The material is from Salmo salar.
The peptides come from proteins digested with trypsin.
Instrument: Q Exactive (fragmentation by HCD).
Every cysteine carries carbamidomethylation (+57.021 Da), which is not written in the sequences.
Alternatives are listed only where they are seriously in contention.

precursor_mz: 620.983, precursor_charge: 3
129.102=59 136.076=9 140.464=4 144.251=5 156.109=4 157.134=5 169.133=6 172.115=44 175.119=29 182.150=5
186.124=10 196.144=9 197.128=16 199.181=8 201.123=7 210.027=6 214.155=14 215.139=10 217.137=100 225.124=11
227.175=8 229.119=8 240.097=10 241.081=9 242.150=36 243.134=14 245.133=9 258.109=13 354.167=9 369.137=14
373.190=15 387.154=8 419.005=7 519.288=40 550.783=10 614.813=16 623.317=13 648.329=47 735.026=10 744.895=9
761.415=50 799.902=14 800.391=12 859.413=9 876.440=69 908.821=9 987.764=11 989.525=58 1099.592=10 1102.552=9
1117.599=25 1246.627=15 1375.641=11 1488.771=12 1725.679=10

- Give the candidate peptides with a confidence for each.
  MLQLEEQLDLESKER (very high, 99%)

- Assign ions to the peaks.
  175.119: y1+; 201.123: int LD-CO; 214.155: int LQ-CO; 215.139: int LE-CO; 217.137: a2+; 225.124: int LE-H2O; 229.119: int LD; 240.097: int EQ-H2O; 242.150: int LQ; 243.134: int LE; 245.133: b2+; 258.109: int EQ; 369.137: int EEQ-H2O; 373.190: b3+; 387.154: int EEQ; 519.288: y4+; 550.783: y9-NH3++; 614.813: y10-H2O++; 648.329: y5+; 761.415: y6+; 799.902: y13-H2O++; 800.391: y13-NH3++; 859.413: y7-NH3+; 876.440: y7+; 989.525: y8+; 1246.627: y10+